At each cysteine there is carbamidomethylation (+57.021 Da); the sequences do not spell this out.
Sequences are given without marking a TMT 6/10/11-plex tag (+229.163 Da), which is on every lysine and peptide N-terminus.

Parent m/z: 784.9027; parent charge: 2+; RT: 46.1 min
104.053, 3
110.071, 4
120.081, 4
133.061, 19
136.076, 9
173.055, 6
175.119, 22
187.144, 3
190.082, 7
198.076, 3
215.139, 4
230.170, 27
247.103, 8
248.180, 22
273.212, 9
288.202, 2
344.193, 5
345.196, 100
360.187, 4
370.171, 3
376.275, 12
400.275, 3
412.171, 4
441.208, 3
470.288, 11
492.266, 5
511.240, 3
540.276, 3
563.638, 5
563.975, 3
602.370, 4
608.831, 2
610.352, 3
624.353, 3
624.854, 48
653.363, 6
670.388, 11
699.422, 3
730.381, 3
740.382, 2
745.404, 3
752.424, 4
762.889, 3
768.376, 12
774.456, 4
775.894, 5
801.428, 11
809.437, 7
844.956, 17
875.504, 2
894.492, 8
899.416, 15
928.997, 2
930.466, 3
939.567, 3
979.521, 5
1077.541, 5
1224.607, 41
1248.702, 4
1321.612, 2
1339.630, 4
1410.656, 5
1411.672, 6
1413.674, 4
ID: N(deam)FFEMPPSTIR (99%)
Mods: deamidation on N1
Calculated monoisotopic mass: 1567.7908 Da
Precursor mass error: +0.1 ppm
Intensity explained: 49%
Bonds covered: 7 of 10
Protein match: (Fe-S)-binding protein (DQK91_17340, A0A6P1ZEM3)
Residues: 423-433
Precursor neutral mass: 1567.791 Da
Order not fixed by the main ion series: P6-T9
Fragment assignments: 175.12 = y1+, 288.20 = y2+, 670.39 = y6+, 801.43 = y7+, 930.47 = y8+, 1077.54 = y9+, 1224.61 = y10+, 345.20 = b1+, 492.27 = b2+, 768.38 = b4+, 899.42 = b5+, 653.36 = y6-NH3+, 740.38 = a4+, 775.89 = p-H2O++, 187.14 = TI-CO internal, 215.14 = TI internal, 104.05 = immonium M, 120.08 = immonium F, 230.17 = whole tag

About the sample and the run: Organism: Oceanidesulfovibrio marinus. Protease used: trypsin. The mass spectrometer used was Q Exactive Plus, with HCD as the fragmentation method.